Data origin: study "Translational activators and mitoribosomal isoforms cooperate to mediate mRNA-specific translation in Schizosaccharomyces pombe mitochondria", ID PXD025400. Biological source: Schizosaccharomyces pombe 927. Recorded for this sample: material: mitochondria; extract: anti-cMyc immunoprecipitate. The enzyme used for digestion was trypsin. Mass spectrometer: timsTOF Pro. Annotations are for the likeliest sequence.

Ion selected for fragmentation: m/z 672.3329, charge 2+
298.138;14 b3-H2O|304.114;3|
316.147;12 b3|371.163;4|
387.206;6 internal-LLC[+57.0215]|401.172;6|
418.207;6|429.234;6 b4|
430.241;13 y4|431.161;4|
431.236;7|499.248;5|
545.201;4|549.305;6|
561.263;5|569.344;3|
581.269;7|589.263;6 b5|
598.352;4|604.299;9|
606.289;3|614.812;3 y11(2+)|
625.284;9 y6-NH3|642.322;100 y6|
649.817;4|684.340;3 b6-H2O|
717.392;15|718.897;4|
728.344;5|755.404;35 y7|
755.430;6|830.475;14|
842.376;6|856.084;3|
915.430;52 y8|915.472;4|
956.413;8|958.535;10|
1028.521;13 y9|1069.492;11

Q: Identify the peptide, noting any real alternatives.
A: DSLLC[+57.0215]LPDSPAR (99%)

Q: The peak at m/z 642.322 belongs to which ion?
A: m/z 642.322: y6, the last 6 residues (PDSPAR), charge 1+.

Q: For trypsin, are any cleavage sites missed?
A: The peptide contains none.

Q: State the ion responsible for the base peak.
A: The peak at m/z 642.322 is the ion y6, which here means the last 6 residues (PDSPAR), charge 1+.